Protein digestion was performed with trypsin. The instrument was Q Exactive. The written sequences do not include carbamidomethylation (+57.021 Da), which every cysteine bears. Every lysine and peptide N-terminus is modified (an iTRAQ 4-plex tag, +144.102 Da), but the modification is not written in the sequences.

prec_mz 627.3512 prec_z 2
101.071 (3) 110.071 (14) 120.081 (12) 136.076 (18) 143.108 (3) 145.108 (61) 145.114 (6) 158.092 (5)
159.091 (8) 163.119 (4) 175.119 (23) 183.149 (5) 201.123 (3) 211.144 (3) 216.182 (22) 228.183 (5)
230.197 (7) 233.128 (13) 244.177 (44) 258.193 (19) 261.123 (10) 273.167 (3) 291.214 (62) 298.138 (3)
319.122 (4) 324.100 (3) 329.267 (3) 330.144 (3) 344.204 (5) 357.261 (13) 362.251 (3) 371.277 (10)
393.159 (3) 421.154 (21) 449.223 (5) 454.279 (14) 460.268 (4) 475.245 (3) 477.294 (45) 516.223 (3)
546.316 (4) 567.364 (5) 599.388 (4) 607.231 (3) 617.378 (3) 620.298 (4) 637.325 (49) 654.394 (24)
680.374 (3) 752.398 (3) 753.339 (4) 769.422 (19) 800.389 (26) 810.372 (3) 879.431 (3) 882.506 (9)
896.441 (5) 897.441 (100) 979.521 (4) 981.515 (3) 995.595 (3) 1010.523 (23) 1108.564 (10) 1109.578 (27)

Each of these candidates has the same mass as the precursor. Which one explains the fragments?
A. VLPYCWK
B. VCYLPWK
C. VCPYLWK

A

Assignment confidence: very high, 99%
Interpreted peaks: y1 291.214; y2 477.294; y3 637.325; y4 800.389; y5 897.441; y5 2+ 449.223; y6 1010.523; b1 244.177; b2 357.261; b4 617.378; y2-NH3 460.268; y3-NH3 620.298; a1 216.182; a2 329.267; internal LP-CO 183.149; internal LP 211.144; internal PY-CO 233.128; internal PY 261.123; internal YC 324.100; internal PYC 421.154; internal PYCW 607.231; imm(Y) 136.076; imm(W) 159.091; cleaved tag 145.108